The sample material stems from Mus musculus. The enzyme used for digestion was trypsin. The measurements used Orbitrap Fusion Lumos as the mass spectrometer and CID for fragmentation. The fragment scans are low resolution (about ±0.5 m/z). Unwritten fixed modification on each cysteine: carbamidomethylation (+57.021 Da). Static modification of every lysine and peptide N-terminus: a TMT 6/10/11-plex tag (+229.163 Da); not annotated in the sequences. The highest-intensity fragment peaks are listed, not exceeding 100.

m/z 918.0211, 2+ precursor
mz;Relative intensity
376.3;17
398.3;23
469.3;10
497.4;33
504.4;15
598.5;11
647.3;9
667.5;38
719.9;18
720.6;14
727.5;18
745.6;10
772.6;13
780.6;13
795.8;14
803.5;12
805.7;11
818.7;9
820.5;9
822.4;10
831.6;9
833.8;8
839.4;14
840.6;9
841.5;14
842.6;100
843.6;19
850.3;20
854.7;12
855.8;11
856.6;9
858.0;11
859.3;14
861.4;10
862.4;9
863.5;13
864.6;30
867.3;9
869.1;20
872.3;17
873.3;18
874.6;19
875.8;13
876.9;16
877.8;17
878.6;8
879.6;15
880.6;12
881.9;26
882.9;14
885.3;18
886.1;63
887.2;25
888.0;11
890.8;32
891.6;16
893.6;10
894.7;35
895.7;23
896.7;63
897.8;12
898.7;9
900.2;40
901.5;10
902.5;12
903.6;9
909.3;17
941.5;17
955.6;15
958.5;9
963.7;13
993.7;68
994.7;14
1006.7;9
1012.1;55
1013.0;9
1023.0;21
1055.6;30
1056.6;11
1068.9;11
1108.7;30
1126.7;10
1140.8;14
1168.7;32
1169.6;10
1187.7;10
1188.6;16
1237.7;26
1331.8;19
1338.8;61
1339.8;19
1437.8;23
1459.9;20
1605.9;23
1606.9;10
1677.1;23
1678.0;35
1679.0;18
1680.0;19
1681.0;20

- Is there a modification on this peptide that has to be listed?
  No modification to report.

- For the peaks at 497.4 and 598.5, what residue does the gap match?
  Measured gap 101.1 versus residue mass 101.0: a match to threonine (T).

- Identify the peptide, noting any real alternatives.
  PAVTEDVNIYQK
Match confidence: very strong, 99%

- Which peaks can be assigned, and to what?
  y1 (376.3), b2 (398.3), a3 (469.3), b3 (497.4), y2 (504.4), b4 (598.5), y3 (667.5), b5 (727.5), y4 (780.6), b6 (842.6), b6 isotope (843.6), y5 (894.7), y5 isotope (895.7), prec-H2O++ (909.3), b7 (941.5), y6 (993.7), y6 isotope (994.7), b8 (1055.6), b8 isotope (1056.6), y7 (1108.7), a9 (1140.8), b9 (1168.7), b9 isotope (1169.6), y8 (1237.7), b10 (1331.8), y9 (1338.8), y9 isotope (1339.8), y10 (1437.8), b11 (1459.9)

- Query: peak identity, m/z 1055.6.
  You are looking at b8 at m/z 1055.6, which corresponds to the first 8 residues (PAVTEDVN), charge 1+.

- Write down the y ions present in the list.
  y1, y2, y3, y4, y5, y6, y7, y8, y9 and y10.